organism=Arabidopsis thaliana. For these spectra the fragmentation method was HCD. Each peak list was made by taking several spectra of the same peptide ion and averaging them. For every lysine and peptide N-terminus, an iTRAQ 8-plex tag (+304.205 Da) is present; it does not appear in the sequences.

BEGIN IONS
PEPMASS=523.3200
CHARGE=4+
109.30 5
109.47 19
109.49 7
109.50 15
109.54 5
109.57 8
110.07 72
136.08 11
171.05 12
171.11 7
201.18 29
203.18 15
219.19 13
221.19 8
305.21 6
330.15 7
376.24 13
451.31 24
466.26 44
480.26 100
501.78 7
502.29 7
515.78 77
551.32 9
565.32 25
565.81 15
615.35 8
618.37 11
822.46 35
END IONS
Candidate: ALEFGHAVVVVVNK
Conf.: secure, 99%
Calculated mass: 2089.2509 Da
Cleavages seen: 7 of 13
Organism: Arabidopsis thaliana
Residues whose order the peaks leave open: L2-E3, F4-G5, V9-N13
Identified fragments: 451.31: y1, 376.24: b1, 618.37: b3, 822.46: b5, 480.26: b6^2, 515.78: b7^2, 565.32: b8^2, 171.11: internal AV, 110.07: H immonium, 305.21: tag ion, 565.81: b8^2+i